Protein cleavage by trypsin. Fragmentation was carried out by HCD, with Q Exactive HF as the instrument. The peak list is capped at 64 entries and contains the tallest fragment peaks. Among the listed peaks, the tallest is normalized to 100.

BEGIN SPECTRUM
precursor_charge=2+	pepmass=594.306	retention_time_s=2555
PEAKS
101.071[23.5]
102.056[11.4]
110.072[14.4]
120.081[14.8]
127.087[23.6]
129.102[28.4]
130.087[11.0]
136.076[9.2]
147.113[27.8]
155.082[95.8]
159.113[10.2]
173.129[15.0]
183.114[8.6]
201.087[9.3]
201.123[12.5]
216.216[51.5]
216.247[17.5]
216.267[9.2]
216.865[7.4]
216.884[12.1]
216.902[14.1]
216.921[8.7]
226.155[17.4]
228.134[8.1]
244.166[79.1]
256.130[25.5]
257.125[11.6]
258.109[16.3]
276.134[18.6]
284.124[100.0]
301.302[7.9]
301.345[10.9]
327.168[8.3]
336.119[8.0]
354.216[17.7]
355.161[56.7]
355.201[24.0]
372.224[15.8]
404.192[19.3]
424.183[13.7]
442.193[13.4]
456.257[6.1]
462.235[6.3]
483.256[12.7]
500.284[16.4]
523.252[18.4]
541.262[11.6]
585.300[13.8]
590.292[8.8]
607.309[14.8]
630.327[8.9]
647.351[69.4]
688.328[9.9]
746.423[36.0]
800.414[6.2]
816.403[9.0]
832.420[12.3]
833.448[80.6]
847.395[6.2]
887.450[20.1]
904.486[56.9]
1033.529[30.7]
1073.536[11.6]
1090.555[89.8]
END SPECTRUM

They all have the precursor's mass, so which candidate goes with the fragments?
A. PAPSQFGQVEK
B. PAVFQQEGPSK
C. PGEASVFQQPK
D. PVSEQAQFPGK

C: PGEASVFQQPK.

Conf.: 99%
Peak assignments: 101.07 is immonium Q; 102.06 is immonium E; 120.08 is immonium F; 127.09 is a2; 129.10 is y1-H2O; 130.09 is y1-NH3; 147.11 is y1; 155.08 is b2; 201.09 is int(EA); 226.16 is y2-H2O; 244.17 is y2; 256.13 is a3; 257.13 is int(QQ); 258.11 is int(GEA); 276.13 is int(FQ); 284.12 is b3; 327.17 is a4; 354.22 is y3-H2O; 355.16 is b4; 355.20 is y3-NH3; 372.22 is y3; 404.19 is int(FQQ); 424.18 is b5-H2O; 442.19 is b5; 462.24 is int(SVFQ); 483.26 is y4-NH3; 500.28 is y4; 523.25 is b6-H2O; 541.26 is b6; 585.30 is prec-H2O++; 630.33 is y5-NH3; 647.35 is y5; 688.33 is b7; 746.42 is y6; 833.45 is y7; 904.49 is y8; 1033.53 is y9; 1073.54 is y10-NH3; 1090.56 is y10